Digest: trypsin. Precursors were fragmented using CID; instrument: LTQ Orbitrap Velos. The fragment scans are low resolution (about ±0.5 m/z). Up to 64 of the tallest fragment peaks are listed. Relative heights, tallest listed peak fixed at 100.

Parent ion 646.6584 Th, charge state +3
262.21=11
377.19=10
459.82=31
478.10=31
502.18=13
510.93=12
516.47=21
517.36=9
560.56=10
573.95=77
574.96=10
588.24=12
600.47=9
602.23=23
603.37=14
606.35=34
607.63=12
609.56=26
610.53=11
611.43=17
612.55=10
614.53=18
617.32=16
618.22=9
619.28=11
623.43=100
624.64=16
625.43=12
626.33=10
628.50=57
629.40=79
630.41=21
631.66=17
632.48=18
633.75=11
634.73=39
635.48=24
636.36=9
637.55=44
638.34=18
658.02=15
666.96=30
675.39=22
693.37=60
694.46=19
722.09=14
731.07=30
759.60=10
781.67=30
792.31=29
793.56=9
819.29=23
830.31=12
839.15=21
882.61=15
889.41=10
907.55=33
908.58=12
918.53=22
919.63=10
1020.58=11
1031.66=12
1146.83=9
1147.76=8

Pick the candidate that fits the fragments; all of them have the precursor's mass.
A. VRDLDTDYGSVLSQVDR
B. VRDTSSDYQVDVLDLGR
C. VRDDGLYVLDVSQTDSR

C = VRDDGLYVLDVSQTDSR.

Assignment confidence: almost certain
What each peak is: [(262.21, "y2"), (377.19, "y3"), (459.82, "b8++"), (478.10, "y4"), (510.93, "y9++"), (516.47, "b9++"), (560.56, "y10++"), (573.95, "b10++"), (588.24, "y5-H2O"), (606.35, "y5"), (614.53, "b11-H2O++"), (623.43, "b11++"), (658.02, "b12-H2O++"), (666.96, "b12++"), (675.39, "y6-H2O"), (693.37, "y6"), (694.46, "y6 isotope"), (722.09, "b13-H2O++"), (731.07, "b13++"), (781.67, "b14++"), (792.31, "y7"), (819.29, "b7"), (839.15, "b15++"), (882.61, "b16++"), (907.55, "y8"), (908.58, "y8 isotope"), (918.53, "b8"), (919.63, "b8 isotope"), (1020.58, "y9"), (1031.66, "b9")]